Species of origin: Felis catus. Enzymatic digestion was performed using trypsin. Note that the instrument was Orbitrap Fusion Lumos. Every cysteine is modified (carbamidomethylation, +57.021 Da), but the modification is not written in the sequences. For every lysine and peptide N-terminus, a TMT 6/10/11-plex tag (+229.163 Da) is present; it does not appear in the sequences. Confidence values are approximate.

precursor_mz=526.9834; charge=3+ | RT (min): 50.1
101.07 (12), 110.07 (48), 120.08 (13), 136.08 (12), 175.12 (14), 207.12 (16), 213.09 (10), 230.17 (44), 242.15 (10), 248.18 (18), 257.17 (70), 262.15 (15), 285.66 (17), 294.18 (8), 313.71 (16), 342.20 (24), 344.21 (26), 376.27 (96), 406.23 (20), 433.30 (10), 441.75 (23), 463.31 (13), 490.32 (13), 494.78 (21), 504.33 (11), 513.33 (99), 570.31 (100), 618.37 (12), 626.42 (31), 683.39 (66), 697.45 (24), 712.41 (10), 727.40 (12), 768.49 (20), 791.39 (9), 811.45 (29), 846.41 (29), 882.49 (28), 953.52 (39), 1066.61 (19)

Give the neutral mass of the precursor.
1577.928 Da. Working: subtract the proton mass 1.00728 from the m/z, then multiply by 3.

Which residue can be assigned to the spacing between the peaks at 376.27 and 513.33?
The residue mass of histidine (H) is 137.06, which matches the gap of 137.06.

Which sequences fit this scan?
NPEIQAALHK (99%)

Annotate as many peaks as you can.
376.27: y(1); 513.33: y(2); 257.17: y(2)++; 626.42: y(3); 313.71: y(3)++; 697.45: y(4); 768.49: y(5); 618.37: y(9)++; 344.21: b(1); 570.31: b(3); 683.39: b(4); 811.45: b(5); 882.49: b(6); 953.52: b(7); 1066.61: b(8); 242.15: IQ internal; 101.07: imm. Q; 110.07: imm. H; 230.17: intact tag

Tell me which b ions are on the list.
b1, b3, b4, b5, b6, b7 and b8.

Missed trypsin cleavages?
No missed cleavages.

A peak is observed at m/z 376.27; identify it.
Peak m/z 376.27 -> y(1): the last residue (K), charge 1+.